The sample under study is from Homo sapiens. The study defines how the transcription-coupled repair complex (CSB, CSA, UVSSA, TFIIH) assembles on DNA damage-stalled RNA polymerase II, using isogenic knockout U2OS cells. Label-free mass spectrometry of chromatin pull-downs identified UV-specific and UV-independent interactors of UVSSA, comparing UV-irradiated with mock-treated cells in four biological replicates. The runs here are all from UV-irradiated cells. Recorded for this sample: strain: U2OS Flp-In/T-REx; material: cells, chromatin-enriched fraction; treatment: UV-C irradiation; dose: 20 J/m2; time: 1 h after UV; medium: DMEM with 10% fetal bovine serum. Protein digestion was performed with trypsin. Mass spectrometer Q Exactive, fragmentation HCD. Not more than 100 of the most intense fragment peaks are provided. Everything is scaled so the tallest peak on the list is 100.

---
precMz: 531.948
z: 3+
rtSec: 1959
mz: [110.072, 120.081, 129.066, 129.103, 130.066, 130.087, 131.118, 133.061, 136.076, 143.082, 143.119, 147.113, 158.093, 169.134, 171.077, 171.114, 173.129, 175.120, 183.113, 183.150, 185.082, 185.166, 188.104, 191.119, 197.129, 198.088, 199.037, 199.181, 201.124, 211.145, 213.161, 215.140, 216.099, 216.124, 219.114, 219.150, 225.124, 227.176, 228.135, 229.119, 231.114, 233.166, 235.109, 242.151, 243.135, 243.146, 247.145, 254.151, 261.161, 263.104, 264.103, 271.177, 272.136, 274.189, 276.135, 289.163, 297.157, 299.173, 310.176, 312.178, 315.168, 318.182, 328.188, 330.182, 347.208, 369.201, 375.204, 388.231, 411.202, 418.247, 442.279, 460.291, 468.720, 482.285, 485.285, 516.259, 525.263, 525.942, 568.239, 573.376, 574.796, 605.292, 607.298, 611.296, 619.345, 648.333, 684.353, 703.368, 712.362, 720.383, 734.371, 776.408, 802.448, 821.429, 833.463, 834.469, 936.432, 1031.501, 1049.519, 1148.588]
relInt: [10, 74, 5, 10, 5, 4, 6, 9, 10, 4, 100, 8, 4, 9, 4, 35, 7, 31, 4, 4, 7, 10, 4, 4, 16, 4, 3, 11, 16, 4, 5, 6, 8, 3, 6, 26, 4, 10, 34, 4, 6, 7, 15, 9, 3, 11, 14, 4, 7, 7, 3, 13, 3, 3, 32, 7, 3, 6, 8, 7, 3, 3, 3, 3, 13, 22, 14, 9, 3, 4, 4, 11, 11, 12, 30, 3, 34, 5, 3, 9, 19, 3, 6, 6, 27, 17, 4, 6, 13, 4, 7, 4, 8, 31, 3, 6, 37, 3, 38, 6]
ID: GLGAFVIDSDHLGHR (confidence 0.99)
Molecular formula: C70H108N22O21 | Intensity explained: 64% | Measured neutral mass: 1592.822 Da | Order not fixed by the main ion series: G1-L2
Annotation:
110.072 imm. H
120.081 imm. F
129.066 int(GA)
143.119 a2
158.093 y1-NH3
171.114 b2
175.120 y1
185.166 int(VI-CO)
191.119 int(AF-CO)
201.124 int(ID-CO)
213.161 int(VI)
219.114 int(AF)
219.150 int(FV-CO)
228.135 b3
229.119 int(ID)
242.151 int(LGA)
247.145 int(FV)
271.177 a4
276.135 int(GAF)
299.173 b4
310.176 y5 2+
312.178 y2
318.182 int(AFV)
328.188 int(VID)
369.201 y3
375.204 int(GAFV)
411.202 y7 2+
468.720 y8 2+
482.285 y4
516.259 y9-H2O 2+
525.263 y9 2+
525.942 precursor-H2O 3+
574.796 y10 2+
619.345 y5
648.333 y11 2+
712.362 y13 2+
734.371 y6
936.432 y8
1031.501 y9-H2O
1049.519 y9
1148.588 y10